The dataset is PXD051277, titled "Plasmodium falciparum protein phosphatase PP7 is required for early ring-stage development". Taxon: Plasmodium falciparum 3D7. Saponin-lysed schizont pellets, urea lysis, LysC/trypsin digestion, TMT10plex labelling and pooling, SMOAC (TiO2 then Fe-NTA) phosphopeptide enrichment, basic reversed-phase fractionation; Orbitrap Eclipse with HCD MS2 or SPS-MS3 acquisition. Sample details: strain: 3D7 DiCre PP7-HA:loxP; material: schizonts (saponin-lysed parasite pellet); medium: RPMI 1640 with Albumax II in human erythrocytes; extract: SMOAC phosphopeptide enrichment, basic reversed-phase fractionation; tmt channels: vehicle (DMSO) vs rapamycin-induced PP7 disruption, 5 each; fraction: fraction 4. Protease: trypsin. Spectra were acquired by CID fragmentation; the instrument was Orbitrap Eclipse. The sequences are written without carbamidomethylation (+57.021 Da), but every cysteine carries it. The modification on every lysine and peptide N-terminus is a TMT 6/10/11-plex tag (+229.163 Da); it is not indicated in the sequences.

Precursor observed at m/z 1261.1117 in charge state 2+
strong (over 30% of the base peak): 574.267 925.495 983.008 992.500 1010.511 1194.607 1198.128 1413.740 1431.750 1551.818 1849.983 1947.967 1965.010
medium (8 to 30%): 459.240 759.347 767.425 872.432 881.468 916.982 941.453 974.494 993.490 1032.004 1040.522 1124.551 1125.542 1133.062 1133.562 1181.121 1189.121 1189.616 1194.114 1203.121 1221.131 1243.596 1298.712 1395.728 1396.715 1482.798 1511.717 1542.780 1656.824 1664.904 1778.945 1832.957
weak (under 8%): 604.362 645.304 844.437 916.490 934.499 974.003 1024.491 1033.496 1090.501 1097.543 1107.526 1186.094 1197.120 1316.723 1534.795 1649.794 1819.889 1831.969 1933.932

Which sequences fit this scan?
NDDANLS[+79.9663]KDENYNNK, probability 99%

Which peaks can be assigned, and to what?
459.240 (b2), 574.267 (b3), 604.362 (y3), 645.304 (b4), 759.347 (b5), 767.425 (y4), 844.437 (a6), 872.432 (b6), 881.468 (y5), 925.495 (y12-H3PO4 2+), 941.453 (b7-H3PO4), 983.008 (y13-H3PO4 2+), 992.500 (y6-H2O), 993.490 (y6-NH3), 1010.511 (y6), 1024.491 (b14-H3PO4 2+), 1032.004 (y13 2+), 1040.522 (y14-H3PO4 2+), 1107.526 (y7-H2O), 1125.542 (y7), 1298.712 (b8-H3PO4), 1413.740 (b9-H3PO4), 1482.798 (y8), 1511.717 (b9), 1542.780 (b10-H3PO4), 1551.818 (y9-H3PO4), 1649.794 (y9), 1656.824 (b11-H3PO4), 1664.904 (y10-H3PO4), 1778.945 (y11-H3PO4), 1819.889 (b12-H3PO4), 1849.983 (y12-H3PO4), 1933.932 (b13-H3PO4), 1947.967 (y12), 1965.010 (y13-H3PO4)

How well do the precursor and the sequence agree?
Calculated m/z 1261.1124 implies an error of -0.5 ppm.

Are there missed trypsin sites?
The missed-cleavage count is 1, with no cut after K8.

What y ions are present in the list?
y3, y4, y5, y6, y7, y8, y9, y12 and y13.

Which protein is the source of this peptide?
Protein SEY1 homolog (SEY1, Q8ILT5), residues 643 to 657.